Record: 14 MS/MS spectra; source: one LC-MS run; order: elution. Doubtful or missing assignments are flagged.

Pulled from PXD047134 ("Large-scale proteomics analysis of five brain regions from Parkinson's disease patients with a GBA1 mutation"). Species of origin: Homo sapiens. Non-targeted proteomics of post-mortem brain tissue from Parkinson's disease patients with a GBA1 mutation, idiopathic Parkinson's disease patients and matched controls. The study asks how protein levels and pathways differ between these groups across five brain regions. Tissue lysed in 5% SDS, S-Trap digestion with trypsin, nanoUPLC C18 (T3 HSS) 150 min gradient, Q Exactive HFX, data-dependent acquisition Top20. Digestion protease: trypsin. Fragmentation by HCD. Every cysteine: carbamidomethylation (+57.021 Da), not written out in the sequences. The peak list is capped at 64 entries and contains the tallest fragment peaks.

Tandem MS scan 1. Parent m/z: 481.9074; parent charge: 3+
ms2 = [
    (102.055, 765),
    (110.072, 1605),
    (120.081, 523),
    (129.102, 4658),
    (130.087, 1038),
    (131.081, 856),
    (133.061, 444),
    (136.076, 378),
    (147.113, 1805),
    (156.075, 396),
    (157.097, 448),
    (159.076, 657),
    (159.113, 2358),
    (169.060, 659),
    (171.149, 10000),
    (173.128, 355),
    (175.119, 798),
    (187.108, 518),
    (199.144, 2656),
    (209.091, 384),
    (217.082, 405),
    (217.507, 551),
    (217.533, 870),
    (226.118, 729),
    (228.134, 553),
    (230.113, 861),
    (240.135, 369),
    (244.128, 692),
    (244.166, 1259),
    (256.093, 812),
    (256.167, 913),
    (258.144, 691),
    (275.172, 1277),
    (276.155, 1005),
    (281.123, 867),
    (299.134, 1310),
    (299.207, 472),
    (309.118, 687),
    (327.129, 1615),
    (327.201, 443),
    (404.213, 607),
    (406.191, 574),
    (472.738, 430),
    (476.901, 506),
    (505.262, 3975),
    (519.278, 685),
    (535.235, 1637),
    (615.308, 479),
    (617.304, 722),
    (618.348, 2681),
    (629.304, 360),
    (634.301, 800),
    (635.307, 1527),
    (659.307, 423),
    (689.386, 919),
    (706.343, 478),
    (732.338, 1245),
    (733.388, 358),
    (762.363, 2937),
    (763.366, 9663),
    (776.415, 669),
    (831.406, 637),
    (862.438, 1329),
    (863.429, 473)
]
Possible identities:
1. SVDKEASAHISGDK: 0.70
Measured neutral mass: 1442.700 Da
Peak labels: 102.06 Imm-E, 110.07 Imm-H, 129.10 y1-H2O, 130.09 y1-NH3, 147.11 y1, 159.11 a2, 187.11 b2, 244.13 y2-H2O, 406.19 y4, 519.28 y5, 629.30 y12²⁺

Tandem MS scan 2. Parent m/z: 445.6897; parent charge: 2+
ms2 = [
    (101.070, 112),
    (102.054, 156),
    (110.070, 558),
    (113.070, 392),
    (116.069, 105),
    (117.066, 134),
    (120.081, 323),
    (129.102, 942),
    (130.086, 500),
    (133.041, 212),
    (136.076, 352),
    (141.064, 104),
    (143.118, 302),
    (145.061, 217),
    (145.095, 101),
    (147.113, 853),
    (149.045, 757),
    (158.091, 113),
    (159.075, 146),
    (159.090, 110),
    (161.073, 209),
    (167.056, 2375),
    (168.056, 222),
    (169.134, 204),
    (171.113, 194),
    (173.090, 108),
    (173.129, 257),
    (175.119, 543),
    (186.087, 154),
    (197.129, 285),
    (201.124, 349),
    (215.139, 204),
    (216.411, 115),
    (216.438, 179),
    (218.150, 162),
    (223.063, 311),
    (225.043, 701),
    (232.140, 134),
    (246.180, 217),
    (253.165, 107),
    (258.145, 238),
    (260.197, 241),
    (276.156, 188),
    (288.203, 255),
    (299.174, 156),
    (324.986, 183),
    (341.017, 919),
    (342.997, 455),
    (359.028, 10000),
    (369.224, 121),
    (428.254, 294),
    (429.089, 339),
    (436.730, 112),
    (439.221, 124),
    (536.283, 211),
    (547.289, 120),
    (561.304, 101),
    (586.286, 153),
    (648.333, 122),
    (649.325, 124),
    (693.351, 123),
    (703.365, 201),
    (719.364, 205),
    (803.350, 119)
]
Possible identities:
1. SGCFYQ[Deamidated]K: 0.90
Modifications: deamidation on Q6 | Formula: C39H55N9O13S | Precursor error: +0.9 ppm | Protein match: Myelin-associated oligodendrocyte basic protein (MOBP, Q13875) | Organism: Homo sapiens | Measured neutral mass: 889.365 Da
Peak labels: 117.07 a2, 120.08 Imm-F, 129.10 y1-H2O, 130.09 y1-NH3, 136.08 Imm-Y, 145.06 b2, 147.11 y1, 258.15 y2-H2O, 276.16 y2, 439.22 y3, 586.29 y4

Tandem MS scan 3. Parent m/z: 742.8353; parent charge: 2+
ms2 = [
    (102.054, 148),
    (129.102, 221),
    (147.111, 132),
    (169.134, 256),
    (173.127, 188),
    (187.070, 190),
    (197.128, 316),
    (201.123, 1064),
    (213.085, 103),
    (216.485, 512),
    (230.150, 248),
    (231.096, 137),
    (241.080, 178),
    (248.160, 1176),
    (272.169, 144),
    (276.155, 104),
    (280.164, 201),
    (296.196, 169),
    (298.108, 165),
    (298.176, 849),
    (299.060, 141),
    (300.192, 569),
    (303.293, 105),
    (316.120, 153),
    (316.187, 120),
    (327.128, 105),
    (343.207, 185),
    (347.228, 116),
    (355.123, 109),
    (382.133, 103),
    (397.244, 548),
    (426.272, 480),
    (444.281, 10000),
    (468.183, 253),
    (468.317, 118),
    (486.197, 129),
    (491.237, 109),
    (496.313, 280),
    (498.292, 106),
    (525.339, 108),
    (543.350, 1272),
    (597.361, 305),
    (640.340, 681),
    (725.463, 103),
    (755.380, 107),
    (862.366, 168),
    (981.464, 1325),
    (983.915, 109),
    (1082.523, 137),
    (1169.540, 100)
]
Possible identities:
1. GGGGSSTPEDPAEAPR: 0.90
Modifications: none | Formula: C59H93N19O26 | Precursor error: +1.4 ppm | Protein match: Brevican core protein (BCAN, Q96GW7) | Organism: Homo sapiens | Measured neutral mass: 1483.656 Da | Peptide ends: one end was not made by the enzyme
Peak labels: 102.05 Imm-E, 272.17 y2, 316.12 b5, 343.21 y3, 486.20 b7-H2O, 491.24 y9²⁺, 640.34 y6, 755.38 y7, 981.46 y9, 1082.52 y10, 1169.54 y11

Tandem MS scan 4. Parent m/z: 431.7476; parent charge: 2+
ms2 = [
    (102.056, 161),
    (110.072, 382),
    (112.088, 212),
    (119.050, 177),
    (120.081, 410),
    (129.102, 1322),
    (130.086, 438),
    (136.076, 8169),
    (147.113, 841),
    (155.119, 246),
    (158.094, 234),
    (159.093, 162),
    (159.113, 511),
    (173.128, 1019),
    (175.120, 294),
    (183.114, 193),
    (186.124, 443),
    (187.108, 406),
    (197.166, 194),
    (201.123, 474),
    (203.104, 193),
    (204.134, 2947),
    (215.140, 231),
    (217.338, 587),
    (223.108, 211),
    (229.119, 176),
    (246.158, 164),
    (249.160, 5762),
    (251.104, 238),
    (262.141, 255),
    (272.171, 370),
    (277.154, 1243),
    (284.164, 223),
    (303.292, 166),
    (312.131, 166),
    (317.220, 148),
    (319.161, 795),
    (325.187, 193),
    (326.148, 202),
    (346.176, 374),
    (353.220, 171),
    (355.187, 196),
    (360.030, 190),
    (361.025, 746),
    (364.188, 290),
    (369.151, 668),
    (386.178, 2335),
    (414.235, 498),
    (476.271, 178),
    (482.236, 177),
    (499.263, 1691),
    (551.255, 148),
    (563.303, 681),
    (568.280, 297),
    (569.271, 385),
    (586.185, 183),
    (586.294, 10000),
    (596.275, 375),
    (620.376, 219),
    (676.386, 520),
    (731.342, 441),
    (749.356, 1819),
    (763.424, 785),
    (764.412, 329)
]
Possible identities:
1. VSISTLN[Deamidated]K: 0.90
Modifications: deamidation on N7 | Formula: C37H67N9O14 | Precursor error: -0.1 ppm | Protein match: Neuronal growth regulator 1 (NEGR1, Q7Z3B1) | Organism: Homo sapiens | Measured neutral mass: 861.481 Da
Peak labels: 129.10 y1-H2O, 130.09 y1-NH3, 147.11 y1, 159.11 a2, 187.11 b2, 262.14 y2, 476.27 y4, 563.30 y5, 676.39 y6, 763.42 y7

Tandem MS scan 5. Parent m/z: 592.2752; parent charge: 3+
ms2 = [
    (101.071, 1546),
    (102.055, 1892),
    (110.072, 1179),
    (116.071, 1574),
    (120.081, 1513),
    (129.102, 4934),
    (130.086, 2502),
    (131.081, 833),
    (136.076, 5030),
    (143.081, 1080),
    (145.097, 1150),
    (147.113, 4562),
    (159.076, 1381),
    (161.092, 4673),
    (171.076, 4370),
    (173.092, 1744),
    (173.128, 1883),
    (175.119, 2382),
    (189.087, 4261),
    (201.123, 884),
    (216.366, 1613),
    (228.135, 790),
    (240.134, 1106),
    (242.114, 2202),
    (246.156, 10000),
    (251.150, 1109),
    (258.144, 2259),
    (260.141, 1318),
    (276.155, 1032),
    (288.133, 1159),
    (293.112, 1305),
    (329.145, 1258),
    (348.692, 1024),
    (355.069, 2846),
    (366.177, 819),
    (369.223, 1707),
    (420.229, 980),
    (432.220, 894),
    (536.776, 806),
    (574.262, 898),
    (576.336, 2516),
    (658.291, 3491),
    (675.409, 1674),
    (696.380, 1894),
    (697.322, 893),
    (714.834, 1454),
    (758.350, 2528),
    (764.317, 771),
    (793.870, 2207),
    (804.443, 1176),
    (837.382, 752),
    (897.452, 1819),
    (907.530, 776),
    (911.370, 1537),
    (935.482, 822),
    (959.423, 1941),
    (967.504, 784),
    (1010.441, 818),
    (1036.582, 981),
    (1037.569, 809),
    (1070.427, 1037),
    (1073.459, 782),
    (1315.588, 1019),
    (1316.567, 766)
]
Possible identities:
1. TSASIGSLCADARM[Oxidation]YGV: 0.55
Measured neutral mass: 1773.804 Da
Peak labels: 136.08 Imm-Y, 161.09 a2, 171.08 b2-H2O, 189.09 b2, 240.13 int. SIG-H2O, 242.11 b3-H2O, 258.14 int. SIG, 329.15 b4-H2O, 658.29 y12²⁺, 714.83 y13²⁺, 758.35 y14²⁺, 793.87 y15²⁺, 837.38 y16²⁺, 1315.59 y12

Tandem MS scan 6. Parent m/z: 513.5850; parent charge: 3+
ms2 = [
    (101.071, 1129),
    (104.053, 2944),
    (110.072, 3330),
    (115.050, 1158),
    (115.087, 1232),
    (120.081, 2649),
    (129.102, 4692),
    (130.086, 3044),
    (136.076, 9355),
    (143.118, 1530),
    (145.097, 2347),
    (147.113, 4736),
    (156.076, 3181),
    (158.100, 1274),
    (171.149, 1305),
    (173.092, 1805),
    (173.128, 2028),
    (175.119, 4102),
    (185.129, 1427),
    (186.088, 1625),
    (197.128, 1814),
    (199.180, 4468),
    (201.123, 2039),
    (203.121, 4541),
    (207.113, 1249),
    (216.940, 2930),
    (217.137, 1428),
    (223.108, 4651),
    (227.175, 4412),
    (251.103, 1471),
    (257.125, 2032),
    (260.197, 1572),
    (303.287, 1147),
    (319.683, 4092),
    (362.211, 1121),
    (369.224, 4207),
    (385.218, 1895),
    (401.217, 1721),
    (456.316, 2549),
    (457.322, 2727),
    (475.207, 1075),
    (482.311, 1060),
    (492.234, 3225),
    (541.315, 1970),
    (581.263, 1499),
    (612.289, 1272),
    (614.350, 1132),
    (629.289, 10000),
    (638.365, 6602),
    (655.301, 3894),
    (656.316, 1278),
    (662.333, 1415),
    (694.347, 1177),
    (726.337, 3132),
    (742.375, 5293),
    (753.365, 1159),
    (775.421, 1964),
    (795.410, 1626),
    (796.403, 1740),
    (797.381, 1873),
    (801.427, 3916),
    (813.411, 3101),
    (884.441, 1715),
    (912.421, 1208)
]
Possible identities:
1. RLDEDLAAYCR[Deamidated]R: 0.90
Modifications: citrullination on R11 | Formula: C63H103N21O22S | Precursor error: +1.6 ppm | Protein match: 2',3'-cyclic-nucleotide 3'-phosphodiesterase (CNP, P09543) | Organism: Homo sapiens | Measured neutral mass: 1537.733 Da
Peak labels: 136.08 Imm-Y, 175.12 y1, 385.22 b3, 475.21 y3-NH3, 492.23 y3, 629.29 b5, 655.30 y4, 726.34 y5, 742.38 b6, 795.41 b7-H2O, 797.38 y6, 813.41 b7, 884.44 b8

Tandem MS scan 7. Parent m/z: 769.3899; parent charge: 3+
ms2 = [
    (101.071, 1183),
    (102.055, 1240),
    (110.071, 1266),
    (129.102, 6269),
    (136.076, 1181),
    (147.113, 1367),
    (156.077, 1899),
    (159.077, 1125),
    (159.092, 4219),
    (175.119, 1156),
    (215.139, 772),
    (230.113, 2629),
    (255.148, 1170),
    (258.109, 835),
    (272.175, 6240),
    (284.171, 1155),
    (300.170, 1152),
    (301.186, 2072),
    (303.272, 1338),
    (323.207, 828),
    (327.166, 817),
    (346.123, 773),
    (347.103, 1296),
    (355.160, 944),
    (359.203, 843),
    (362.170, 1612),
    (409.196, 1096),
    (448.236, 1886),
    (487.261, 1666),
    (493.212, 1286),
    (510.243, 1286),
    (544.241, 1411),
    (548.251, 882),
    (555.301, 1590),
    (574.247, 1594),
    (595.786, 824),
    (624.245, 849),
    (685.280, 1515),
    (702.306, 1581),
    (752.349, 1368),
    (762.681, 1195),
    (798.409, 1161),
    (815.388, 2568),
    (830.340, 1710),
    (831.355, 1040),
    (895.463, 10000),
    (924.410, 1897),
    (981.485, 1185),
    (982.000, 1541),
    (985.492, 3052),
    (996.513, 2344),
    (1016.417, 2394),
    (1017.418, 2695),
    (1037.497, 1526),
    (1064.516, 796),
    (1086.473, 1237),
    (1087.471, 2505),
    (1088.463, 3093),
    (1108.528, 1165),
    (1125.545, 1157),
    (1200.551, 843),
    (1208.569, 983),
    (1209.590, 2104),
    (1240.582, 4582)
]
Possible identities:
1. ESKPPKPADEEIGIIQTSTEH: 0.90
Modifications: none | Formula: C99H160N26O37 | Precursor error: +1.8 ppm | Protein match: Microtubule-associated protein 2 (MAP2, P11137) | Organism: Homo sapiens | Measured neutral mass: 2305.148 Da | Peptide ends: one end was not made by the enzyme
Peak labels: 101.07 Imm-Q, 102.06 a1, 110.07 Imm-H, 156.08 y1, 327.17 b3-H2O, 574.25 y5, 595.79 b11-H2O²⁺, 685.28 y6-NH3, 702.31 y6, 815.39 y7, 981.49 y18²⁺, 985.49 y9, 1208.57 b11

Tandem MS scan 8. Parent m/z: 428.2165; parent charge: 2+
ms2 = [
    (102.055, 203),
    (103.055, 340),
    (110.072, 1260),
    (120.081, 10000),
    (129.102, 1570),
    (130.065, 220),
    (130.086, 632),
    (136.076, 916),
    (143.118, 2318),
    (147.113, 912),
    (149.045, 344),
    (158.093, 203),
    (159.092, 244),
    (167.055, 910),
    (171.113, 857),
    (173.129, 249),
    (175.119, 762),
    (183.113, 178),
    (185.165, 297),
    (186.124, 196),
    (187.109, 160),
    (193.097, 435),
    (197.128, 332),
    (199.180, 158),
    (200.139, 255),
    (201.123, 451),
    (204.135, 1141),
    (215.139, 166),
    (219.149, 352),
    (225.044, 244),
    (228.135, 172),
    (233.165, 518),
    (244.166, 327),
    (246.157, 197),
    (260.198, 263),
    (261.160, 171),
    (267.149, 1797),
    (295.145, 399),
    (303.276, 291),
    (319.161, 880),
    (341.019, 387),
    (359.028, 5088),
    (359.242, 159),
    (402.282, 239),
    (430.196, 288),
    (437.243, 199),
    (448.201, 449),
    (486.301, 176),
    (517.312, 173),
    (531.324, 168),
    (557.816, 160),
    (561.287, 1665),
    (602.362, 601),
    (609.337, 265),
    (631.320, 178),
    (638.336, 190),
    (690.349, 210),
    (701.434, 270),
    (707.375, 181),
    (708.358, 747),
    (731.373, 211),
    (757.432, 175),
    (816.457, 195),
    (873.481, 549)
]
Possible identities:
1. FFLEDGK: 0.99
Modifications: none | Formula: C41H58N8O12 | Precursor error: +1.2 ppm | Protein match: WD repeat-containing protein 17 (WDR17, Q8IZU2) | Organism: Homo sapiens | Measured neutral mass: 854.418 Da | Peptide ends: one end was not made by the enzyme
Peak labels: 102.06 Imm-E, 120.08 Imm-F, 129.10 y1-H2O, 130.09 y1-NH3, 147.11 y1, 186.12 y2-H2O, 187.11 y2-NH3, 204.14 y2, 233.17 int. FL-CO, 261.16 int. FL, 267.15 a2, 295.15 b2, 319.16 y3, 430.20 y4-H2O, 448.20 y4, 561.29 y5, 690.35 y6-H2O, 708.36 y6

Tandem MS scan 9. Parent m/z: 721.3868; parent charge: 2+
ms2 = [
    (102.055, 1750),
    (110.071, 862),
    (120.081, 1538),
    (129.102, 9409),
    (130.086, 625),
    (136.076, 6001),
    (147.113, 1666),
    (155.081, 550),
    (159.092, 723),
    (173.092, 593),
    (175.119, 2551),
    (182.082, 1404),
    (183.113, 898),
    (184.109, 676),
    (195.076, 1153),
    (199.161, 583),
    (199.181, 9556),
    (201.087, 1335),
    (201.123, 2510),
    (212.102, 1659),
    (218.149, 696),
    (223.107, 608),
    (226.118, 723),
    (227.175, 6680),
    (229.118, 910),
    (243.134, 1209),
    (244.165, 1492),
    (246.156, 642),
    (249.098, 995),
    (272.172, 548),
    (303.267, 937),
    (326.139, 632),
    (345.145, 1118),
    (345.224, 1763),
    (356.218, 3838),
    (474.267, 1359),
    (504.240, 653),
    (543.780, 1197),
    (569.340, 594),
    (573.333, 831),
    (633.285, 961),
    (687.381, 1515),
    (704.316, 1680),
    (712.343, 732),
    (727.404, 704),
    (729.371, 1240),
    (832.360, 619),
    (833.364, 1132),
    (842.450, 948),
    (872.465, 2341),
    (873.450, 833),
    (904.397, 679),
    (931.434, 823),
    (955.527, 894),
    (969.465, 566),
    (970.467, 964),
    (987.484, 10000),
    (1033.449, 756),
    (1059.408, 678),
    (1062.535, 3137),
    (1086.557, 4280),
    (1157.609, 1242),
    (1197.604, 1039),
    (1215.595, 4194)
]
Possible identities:
1. LIEVN[Deamidated]GQNVEGLR: 0.98
Modifications: deamidation on N5 | Formula: C61H104N18O22 | Precursor error: +1.2 ppm | Protein match: Na(+)/H(+) exchange regulatory cofactor NHE-RF2 (NHERF2, Q15599) | Organism: Homo sapiens | Measured neutral mass: 1440.759 Da
Peak labels: 102.06 Imm-E, 175.12 y1, 199.18 a2, 201.12 int. EV-CO, 227.18 b2, 229.12 int. EV, 243.13 int. IE, 345.22 y3, 356.22 b3, 474.27 y4, 543.78 y10²⁺, 573.33 y5, 687.38 y6, 872.47 y8, 970.47 y9-NH3, 987.48 y9, 1086.56 y10, 1215.60 y11

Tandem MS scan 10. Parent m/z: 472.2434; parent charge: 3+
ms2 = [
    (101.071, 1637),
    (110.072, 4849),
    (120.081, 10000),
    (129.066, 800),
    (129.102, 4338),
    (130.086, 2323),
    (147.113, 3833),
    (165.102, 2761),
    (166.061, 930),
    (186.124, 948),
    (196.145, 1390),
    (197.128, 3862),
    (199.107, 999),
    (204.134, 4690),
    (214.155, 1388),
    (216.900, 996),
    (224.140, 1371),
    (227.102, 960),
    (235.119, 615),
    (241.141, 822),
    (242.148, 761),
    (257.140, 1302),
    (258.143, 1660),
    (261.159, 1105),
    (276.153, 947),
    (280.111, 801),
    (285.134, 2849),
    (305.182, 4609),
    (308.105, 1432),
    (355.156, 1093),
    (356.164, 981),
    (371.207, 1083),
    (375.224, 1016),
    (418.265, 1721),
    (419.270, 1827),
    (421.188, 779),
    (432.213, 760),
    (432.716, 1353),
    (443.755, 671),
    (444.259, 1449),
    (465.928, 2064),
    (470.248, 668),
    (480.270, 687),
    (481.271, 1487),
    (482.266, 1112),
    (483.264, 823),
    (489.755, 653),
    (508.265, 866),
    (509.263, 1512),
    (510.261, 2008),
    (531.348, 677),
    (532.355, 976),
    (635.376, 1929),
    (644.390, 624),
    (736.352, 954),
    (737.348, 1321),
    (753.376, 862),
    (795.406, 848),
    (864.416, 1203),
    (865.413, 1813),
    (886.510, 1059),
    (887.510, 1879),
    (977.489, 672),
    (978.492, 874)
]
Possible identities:
1. TPHKSQADTTAEK as its M+1 isotope: 0.60
2. VPQEPWATVMEK: 0.05
Measured neutral mass: 1413.708 Da (M+1 peak)
Peak labels for the leading candidate: 101.07 Imm-Q, 110.07 Imm-H, 129.10 y1-H2O, 130.09 y1-NH3, 147.11 y1, 199.11 b2, 258.14 y2-H2O, 276.15 y2, 432.21 y8²⁺, 432.72 y8²⁺ isotope, 865.41 b8

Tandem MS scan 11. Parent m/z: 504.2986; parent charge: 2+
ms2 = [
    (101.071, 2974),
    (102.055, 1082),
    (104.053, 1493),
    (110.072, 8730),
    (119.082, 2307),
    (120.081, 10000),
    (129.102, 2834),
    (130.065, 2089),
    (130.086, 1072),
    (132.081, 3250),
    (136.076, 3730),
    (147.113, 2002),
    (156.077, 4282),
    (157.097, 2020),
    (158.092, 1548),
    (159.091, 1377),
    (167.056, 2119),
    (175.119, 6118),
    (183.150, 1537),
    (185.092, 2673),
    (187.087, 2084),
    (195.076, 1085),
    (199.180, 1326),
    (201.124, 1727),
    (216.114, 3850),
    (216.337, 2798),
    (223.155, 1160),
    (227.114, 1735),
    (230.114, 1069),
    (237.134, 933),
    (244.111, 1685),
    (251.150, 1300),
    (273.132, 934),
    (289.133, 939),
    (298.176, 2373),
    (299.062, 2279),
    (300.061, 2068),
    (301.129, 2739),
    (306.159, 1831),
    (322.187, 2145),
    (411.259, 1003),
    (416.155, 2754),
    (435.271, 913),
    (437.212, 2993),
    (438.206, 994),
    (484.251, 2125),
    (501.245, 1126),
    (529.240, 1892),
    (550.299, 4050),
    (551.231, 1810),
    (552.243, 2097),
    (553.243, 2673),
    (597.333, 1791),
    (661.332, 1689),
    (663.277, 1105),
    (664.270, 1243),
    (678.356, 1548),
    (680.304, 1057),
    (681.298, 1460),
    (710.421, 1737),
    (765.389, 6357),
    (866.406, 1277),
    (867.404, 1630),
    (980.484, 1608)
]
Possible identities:
1. SPILLGSLAH: 0.99
Modifications: none | Formula: C46H78N12O13 | Precursor error: +1.5 ppm | Protein match: 3-hydroxyisobutyrate dehydrogenase, mitochondrial (HIBADH, P31937) | Organism: Homo sapiens | Measured neutral mass: 1006.583 Da | Peptide ends: one end was not made by the enzyme
Peak labels: 110.07 Imm-H, 156.08 y1, 157.10 a2, 185.09 b2, 227.11 y2, 298.18 b3, 322.19 y3-H2O, 411.26 b4, 484.25 y5, 597.33 y6, 710.42 y7

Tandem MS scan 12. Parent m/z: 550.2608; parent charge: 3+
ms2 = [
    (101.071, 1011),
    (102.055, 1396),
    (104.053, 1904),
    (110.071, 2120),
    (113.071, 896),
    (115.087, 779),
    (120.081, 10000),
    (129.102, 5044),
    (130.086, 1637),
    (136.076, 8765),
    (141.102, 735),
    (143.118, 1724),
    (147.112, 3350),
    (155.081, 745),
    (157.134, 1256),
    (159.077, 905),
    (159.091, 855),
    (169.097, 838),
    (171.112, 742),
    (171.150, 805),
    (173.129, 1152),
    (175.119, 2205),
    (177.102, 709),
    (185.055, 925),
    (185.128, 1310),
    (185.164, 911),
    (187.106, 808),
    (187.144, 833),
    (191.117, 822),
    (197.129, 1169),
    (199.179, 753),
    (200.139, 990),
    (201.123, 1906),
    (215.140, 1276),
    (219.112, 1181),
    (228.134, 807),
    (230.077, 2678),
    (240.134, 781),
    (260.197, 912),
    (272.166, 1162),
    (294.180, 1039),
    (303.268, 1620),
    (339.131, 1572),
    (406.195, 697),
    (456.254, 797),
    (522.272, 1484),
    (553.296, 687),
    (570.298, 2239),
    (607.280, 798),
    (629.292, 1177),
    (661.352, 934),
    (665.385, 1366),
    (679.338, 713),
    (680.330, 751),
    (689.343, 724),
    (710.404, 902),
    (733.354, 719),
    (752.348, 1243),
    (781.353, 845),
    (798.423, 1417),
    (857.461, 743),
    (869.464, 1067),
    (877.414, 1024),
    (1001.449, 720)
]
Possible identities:
1. RGIENYYDDLDFK as its M+1 isotope: 0.90
Modifications: none | Formula: C74H106N18O25 | Protein match: Tetraspanin-15 (TSPAN15, O95858) | Organism: Homo sapiens | Measured neutral mass: 1647.761 Da (M+1 peak)
Peak labels: 102.06 Imm-E, 120.08 Imm-F, 129.10 y1-H2O, 130.09 y1-NH3, 136.08 Imm-Y, 147.11 y1, 294.18 y2, 456.25 b4, 570.30 b5, 733.35 b6, 752.35 y6

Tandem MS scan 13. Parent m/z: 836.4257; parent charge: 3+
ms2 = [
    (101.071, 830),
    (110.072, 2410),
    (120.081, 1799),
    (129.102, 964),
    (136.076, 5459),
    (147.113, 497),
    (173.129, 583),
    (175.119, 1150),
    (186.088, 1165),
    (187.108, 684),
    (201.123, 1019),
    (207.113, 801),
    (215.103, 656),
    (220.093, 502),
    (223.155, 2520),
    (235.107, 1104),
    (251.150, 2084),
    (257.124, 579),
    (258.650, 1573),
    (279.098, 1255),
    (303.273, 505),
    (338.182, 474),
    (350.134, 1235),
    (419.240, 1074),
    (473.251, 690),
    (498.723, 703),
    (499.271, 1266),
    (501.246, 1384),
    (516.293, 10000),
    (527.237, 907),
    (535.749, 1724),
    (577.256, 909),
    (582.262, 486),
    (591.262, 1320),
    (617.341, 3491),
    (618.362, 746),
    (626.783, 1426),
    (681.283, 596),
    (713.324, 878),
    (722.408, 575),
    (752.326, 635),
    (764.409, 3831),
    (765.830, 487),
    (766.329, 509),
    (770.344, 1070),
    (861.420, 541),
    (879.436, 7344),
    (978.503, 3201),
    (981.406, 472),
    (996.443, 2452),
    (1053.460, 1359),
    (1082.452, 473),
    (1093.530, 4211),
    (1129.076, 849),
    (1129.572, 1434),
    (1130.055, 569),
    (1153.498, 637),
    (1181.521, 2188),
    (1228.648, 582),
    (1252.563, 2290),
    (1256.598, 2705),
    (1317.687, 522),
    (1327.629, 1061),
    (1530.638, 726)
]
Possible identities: unassigned
Measured neutral mass: 2506.255 Da

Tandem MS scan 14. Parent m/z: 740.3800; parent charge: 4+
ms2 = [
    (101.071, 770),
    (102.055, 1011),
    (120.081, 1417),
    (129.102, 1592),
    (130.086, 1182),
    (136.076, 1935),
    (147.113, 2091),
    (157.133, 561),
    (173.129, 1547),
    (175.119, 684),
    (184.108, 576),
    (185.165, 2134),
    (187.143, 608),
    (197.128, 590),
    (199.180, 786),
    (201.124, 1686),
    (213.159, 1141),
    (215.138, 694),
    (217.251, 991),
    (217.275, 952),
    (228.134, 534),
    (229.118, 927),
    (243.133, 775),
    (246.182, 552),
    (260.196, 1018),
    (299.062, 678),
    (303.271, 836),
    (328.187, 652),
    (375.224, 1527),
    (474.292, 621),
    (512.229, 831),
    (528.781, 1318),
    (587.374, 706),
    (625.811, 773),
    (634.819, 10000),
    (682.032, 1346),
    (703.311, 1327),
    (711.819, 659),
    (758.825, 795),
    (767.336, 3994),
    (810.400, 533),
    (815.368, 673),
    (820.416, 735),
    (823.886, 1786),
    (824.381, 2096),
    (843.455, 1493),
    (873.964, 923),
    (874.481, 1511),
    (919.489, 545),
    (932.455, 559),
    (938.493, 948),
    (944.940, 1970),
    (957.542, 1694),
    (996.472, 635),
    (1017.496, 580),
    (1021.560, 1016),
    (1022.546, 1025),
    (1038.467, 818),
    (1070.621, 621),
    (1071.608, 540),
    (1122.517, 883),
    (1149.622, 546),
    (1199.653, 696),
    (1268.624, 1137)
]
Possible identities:
1. NPPSARN[Deamidated]GGHETDAQILELNQQLVDLK: 0.65
2. N[Deamidated]PPSARNGGHETDAQILELNQQLVDLK: 0.10
Measured neutral mass: 2957.491 Da
Peak labels for the leading candidate: 101.07 Imm-Q, 102.06 Imm-E, 129.10 y1-H2O, 130.09 y1-NH3, 147.11 y1, 184.11 a2, 260.20 y2, 328.19 int. LVD, 375.22 y3, 474.29 y4, 587.37 y5, 703.31 b14²⁺, 758.83 b15-NH3²⁺, 767.34 b15²⁺, 815.37 b16-NH3²⁺, 823.89 b16²⁺, 824.38 b16²⁺ isotope, 944.94 b18²⁺, 957.54 y8, 1070.62 y9, 1199.65 y10